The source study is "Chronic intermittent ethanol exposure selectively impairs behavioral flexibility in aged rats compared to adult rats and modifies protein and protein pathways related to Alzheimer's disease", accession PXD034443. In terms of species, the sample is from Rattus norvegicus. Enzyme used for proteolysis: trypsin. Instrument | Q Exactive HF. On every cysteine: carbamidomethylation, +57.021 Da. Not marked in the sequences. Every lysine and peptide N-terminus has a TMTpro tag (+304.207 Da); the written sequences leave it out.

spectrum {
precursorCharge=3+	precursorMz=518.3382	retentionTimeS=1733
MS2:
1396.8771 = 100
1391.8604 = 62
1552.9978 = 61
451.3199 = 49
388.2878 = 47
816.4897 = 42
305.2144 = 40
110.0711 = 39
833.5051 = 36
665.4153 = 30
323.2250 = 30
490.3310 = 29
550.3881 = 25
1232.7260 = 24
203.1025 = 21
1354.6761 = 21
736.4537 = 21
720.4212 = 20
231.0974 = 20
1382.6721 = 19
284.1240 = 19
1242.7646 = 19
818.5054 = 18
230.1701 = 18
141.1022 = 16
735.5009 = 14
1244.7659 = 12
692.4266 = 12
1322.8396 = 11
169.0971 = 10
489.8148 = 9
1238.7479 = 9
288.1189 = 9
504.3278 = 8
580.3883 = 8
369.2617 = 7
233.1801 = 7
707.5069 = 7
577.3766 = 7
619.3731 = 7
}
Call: no confident match